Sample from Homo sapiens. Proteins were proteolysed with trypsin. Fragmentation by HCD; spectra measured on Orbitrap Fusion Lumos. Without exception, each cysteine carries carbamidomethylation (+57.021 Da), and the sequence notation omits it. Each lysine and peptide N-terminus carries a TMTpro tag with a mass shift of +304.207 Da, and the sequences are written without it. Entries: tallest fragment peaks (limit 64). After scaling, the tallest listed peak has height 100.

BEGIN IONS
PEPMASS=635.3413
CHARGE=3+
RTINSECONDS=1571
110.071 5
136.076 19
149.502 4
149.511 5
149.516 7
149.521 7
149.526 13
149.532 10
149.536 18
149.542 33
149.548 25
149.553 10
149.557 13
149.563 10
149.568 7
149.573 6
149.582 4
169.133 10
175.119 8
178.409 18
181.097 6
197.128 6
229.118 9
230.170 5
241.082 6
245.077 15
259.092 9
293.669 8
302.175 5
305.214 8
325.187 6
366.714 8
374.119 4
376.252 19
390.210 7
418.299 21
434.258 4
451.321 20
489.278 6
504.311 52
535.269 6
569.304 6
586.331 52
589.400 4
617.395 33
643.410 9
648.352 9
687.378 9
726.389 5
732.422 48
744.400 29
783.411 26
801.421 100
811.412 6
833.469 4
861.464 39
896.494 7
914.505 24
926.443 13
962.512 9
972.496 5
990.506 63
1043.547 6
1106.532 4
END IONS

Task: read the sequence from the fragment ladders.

Precursor neutral mass is 1903.002 Da (m/z 635.3413, charge state 3+).

Series: y; read from: C-terminus; start: water plus a proton (19.018):
y1 175.119: +156.101 = R
y3 390.210: +215.091 = a gap that fits N + T, or Q + S (order open)
y4 489.278: +99.068 = V
y5 586.331: +97.053 = P
y6 687.378: +101.047 = T
y7 744.400: +57.022 = G
y8 801.421: +57.021 = G
y9 914.505: +113.084 = L/I
y10 1043.547: +129.042 = E
From the final y ion to the whole peptide (MH+): 860.46 = a gap (residues unknown)

b series, N-terminal end first, starting from the mass of a proton (1.007):
b1 376.252: +375.245 = A with the terminal +304.21
b2 504.311: +128.059 = Q
b3 617.395: +113.084 = L/I
b4 732.422: +115.027 = D
b5 861.464: +129.042 = E
b6 990.506: +129.042 = E

That gives AQLDEELGGTPV{215.091}R; these steps do not settle the rest. Each L may be isoleucine.

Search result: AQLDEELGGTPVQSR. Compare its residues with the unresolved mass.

215.091: QS, 215.091 by calculation
The whole peptide comes to 1902.997 Da, against 1903.002 measured.

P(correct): 0.99
Peak annotations: 175.12 (y1) | 390.21 (y3) | 489.28 (y4) | 586.33 (y5) | 293.67 (y5++) | 687.38 (y6) | 744.40 (y7) | 801.42 (y8) | 914.51 (y9) | 1043.55 (y10) | 376.25 (b1) | 504.31 (b2) | 617.40 (b3) | 732.42 (b4) | 861.46 (b5) | 990.51 (b6) | 569.30 (y5-NH3) | 726.39 (y7-H2O) | 783.41 (y8-H2O) | 896.49 (y9-H2O) | 972.50 (b6-H2O) | 589.40 (a3) | 833.47 (a5) | 962.51 (a6) | 169.13 (internal PV-CO) | 197.13 (internal PV) | 229.12 (internal LD) | 241.08 (internal EE-H2O) | 245.08 (internal DE) | 259.09 (internal EE) | 325.19 (internal PVQ) | 374.12 (internal DEE) | 305.21 (whole tag)